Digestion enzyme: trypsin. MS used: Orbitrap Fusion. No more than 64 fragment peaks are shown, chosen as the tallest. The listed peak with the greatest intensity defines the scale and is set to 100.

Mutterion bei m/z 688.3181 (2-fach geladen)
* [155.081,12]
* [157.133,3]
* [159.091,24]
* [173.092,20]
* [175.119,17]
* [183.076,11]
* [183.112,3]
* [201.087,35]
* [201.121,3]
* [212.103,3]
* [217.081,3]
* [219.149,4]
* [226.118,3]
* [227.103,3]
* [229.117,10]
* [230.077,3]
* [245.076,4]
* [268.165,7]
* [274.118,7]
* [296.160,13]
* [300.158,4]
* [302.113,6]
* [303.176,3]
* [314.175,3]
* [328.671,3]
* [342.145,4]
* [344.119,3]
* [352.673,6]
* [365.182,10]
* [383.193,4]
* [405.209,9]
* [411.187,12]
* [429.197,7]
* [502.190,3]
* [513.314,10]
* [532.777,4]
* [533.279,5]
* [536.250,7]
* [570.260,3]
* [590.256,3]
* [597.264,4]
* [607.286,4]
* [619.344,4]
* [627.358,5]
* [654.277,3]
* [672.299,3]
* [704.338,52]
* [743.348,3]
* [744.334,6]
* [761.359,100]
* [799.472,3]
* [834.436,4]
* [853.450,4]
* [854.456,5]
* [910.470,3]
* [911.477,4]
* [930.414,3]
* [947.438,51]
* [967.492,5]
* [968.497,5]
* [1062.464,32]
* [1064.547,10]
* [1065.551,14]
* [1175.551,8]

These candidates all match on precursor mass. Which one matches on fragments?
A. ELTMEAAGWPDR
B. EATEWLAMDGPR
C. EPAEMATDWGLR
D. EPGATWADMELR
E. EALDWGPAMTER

The answer is E.

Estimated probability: 0.99
Fragment ions:
y(7): 761.359
y(6): 704.338
y(8): 947.438
b(2): 201.087
y(9): 1062.464
Imm-W: 159.091
a(2): 173.092
y(1): 175.119
b(3)-H2O: 296.160
int GP: 155.081
b(4)-H2O: 411.187
b(2)-H2O: 183.076
int LD: 229.117
y(3): 405.209
y(10): 1175.551
int DW-CO: 274.118
y(4): 536.250
b(4): 429.197
y(6)++: 352.673
int DW: 302.113
y(7)-NH3: 744.334
y(5): 607.286
b(5)-H2O: 597.264
int GPA: 226.118
y(5)-NH3: 590.256
y(7)-H2O: 743.348
int LD-CO: 201.121
b(6): 672.299
y(8)-NH3: 930.414